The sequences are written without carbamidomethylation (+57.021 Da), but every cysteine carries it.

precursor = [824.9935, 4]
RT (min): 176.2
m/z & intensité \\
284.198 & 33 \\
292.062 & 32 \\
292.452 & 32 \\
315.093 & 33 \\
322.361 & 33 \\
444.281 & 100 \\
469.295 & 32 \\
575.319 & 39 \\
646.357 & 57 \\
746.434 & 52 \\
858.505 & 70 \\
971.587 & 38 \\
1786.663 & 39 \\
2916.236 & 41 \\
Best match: GDFSVFVTRPLSLGLLIGAAVLVLIVAMPSIK [low]
Measured neutral mass: 3295.945 Da
Explained peaks:
444.281: y4
575.319: y5
646.357: y6
858.505: y8
971.587: y9
284.198: internal LGL

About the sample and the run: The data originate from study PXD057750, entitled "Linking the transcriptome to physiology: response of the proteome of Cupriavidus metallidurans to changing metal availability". The sample was prepared from Cupriavidus metallidurans CH34. Experimental condition: medium: Tris-buffered mineral salt medium with sodium gluconate. The proteins were cleaved with trypsin. Instrument = Orbitrap Exploris 480; fragmentation = HCD.